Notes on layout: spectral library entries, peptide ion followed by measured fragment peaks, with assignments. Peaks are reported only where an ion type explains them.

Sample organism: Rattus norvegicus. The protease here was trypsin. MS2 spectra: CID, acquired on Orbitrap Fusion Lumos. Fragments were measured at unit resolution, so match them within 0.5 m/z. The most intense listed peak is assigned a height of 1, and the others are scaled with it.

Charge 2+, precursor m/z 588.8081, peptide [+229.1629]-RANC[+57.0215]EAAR
- 175.11 | 0.133 "y(1)";
- 317.22 | 0.520 "y(3)";
- 386.30 | 0.184 "b(1)";
- 543.33 | 0.702 "a(3)";
- 579.70 | 1.000 "precursor-H2O^2";
- 791.34 | 0.485 "y(7)";
- 832.46 | 0.114 "a(5)";
- 843.47 | 0.133 "b(5)-NH3";
- 860.43 | 0.665 "b(5)";
- 974.57 | 0.211 "a(7)";
- 1002.49 | 0.716 "b(7)";
- 1003.50 | 0.077 "b(7) iso1"
Estimated probability: 95%

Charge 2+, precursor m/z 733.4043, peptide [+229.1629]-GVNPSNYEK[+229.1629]
- 259.22 | 0.027 "a(1)";
- 287.16 | 0.103 "b(1)";
- 358.19 | 0.109 "a(2) or y(1)-H2O";
- 376.25 | 0.320 "y(1)";
- 386.18 | 0.216 "b(2)";
- 472.26 | 0.092 "a(3)";
- 500.29 | 0.649 "b(3)";
- 501.22 | 0.056 "b(3) iso1";
- 505.27 | 0.155 "y(2)";
- 597.37 | 0.038 "b(4)";
- 666.33 | 0.023 "b(5)-H2O";
- 668.42 | 0.150 "y(3)";
- 669.35 | 0.085 "y(3) iso1";
- 684.39 | 0.070 "b(5)";
- 724.69 | 0.706 "precursor-H2O^2";
- 765.35 | 0.024 "y(4)-NH3";
- 782.40 | 0.125 "y(4)";
- 798.36 | 0.154 "b(6)";
- 851.40 | 0.031 "y(5)-H2O";
- 869.43 | 0.085 "y(5)";
- 948.39 | 0.073 "y(6)-H2O";
- 961.52 | 0.115 "b(7)";
- 966.49 | 1.000 "y(6)";
- 967.47 | 0.058 "y(6) iso1";
- 1063.55 | 0.073 "y(7)-NH3";
- 1080.55 | 0.405 "y(7)";
- 1081.45 | 0.032 "y(7) iso1";
- 1090.55 | 0.357 "b(8)";
- 1091.53 | 0.073 "b(8) iso1";
- 1179.63 | 0.071 "y(8)"
Estimated probability: 99%

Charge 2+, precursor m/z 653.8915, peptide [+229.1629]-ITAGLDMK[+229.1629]
- 315.25 | 0.120 "a(1)";
- 343.25 | 0.262 "b(1)";
- 376.26 | 0.144 "y(1)";
- 444.24 | 0.141 "b(2)";
- 487.33 | 0.048 "a(3)";
- 489.34 | 0.035 "y(2)-H2O";
- 507.27 | 0.963 "y(2)";
- 508.11 | 0.055 "y(2) iso1";
- 515.35 | 0.133 "b(3)";
- 572.39 | 0.079 "b(4)";
- 622.33 | 0.240 "y(3)";
- 644.85 | 0.385 "precursor-H2O^2";
- 685.50 | 0.090 "b(5)";
- 735.36 | 0.053 "y(4)";
- 792.43 | 0.247 "y(5)";
- 793.25 | 0.041 "y(5) iso1";
- 800.46 | 1.000 "b(6)";
- 801.54 | 0.059 "b(6) iso1";
- 863.47 | 0.199 "y(6)";
- 931.56 | 0.075 "b(7)";
- 964.51 | 0.571 "y(7)";
- 965.43 | 0.045 "y(7) iso1"
Estimated probability: 99%

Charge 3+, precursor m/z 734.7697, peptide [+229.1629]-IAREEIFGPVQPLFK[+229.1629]
- 376.23 | 0.542 "y(1)";
- 414.83 | 0.264 "b(5)^2";
- 523.31 | 0.942 "y(2)";
- 621.80 | 0.693 "b(9)^2";
- 636.41 | 0.220 "y(3)";
- 671.36 | 1.000 "b(10)^2";
- 699.34 | 0.195 "b(4)";
- 728.99 | 0.687 "precursor-H2O^3";
- 828.57 | 0.235 "b(5)";
- 840.53 | 0.330 "b(13)^2";
- 861.39 | 0.201 "y(5)";
- 914.17 | 0.401 "b(14)^2";
- 924.54 | 0.174 "b(6)-NH3";
- 930.43 | 0.320 "y(14)^2";
- 941.46 | 0.229 "b(6)";
- 1088.69 | 0.229 "b(7)";
- 1145.71 | 0.242 "b(8)";
- 1341.75 | 0.257 "b(10)";
- 1469.82 | 0.216 "b(11)"
Estimated probability: 99%